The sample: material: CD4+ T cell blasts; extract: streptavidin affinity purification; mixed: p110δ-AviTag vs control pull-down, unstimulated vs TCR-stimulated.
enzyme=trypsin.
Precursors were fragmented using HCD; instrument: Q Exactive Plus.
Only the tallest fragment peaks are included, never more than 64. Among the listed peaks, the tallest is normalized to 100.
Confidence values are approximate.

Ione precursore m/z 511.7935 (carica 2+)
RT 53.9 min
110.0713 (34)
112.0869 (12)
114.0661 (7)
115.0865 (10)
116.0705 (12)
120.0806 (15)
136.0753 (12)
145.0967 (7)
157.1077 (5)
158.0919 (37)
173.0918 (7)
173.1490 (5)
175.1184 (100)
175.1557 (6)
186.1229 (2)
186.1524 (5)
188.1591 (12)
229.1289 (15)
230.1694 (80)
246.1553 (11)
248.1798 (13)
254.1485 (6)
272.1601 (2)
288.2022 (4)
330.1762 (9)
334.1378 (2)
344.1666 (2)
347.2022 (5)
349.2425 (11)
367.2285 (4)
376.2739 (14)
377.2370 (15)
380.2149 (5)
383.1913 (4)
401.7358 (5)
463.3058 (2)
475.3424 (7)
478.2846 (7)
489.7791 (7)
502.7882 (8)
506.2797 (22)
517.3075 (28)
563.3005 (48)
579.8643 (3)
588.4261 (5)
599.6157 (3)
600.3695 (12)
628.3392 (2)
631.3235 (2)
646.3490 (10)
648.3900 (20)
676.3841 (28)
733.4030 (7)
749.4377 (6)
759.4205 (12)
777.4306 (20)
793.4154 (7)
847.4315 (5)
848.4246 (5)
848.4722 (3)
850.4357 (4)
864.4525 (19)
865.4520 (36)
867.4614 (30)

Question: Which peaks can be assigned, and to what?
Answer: 175.1184 = y1 | 246.1553 = y2 | 347.2022 = y3 | 517.3075 = y5 | 646.3490 = y6 | 377.2370 = b1 | 506.2797 = b2 | 563.3005 = b3 | 676.3841 = b4 | 777.4306 = b5 | 848.4722 = b6 | 157.1077 = y1-H2O | 158.0919 = y1-NH3 | 229.1289 = y2-NH3 | 330.1762 = y3-NH3 | 628.3392 = y6-H2O | 759.4205 = b5-H2O | 349.2425 = a1 | 478.2846 = a2 | 648.3900 = a4 | 749.4377 = a5 | 502.7882 = prec-H2O^2 | 145.0967 = TA-CO internal | 173.0918 = TA internal | 254.1485 = GLT-H2O internal | 272.1601 = GLT internal | 112.0869 = immonium R-NH3 | 120.0806 = immonium F | 230.1694 = whole tag

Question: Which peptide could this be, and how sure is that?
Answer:
- [TMT6plex]-FEGLTAR, 99%